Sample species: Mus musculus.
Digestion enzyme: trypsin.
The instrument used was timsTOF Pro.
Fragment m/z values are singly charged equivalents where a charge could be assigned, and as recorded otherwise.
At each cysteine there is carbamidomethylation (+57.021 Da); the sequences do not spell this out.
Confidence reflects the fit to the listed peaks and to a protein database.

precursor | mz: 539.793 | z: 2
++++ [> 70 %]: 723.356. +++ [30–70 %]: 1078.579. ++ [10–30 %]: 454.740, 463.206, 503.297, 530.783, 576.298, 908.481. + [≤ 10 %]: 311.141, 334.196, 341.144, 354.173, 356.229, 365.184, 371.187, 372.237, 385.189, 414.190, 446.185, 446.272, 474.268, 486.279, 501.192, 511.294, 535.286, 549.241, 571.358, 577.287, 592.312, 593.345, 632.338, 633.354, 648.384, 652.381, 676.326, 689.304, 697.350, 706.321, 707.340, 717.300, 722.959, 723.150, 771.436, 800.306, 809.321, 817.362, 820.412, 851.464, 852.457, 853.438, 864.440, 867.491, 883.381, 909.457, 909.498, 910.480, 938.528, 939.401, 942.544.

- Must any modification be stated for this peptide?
  No, none to report.

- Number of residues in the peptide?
  Its length is 9 residues.

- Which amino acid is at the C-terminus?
  R (arginine).

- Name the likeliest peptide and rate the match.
  GLGKFICQR 99%

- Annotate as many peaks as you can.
  723.36 is y5, 1078.58 is prec, 908.48 is y7, 503.30 is b5, 463.21 is y3, 530.78 is prec-H2O 2+, 454.74 is y7 2+, 576.30 is y4, 511.29 is y8 2+, 486.28 is b5-NH3, 356.23 is b4, 446.19 is y3-NH3, 706.32 is y5-NH3, 851.46 is y6

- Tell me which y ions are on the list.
  y3, y4, y5, y6, y7 and y8.

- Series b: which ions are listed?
  b4 and b5.

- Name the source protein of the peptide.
  LIM and senescent cell antigen-like-containing domain protein 2 (Lims2, Q91XD2), residues 134 to 142.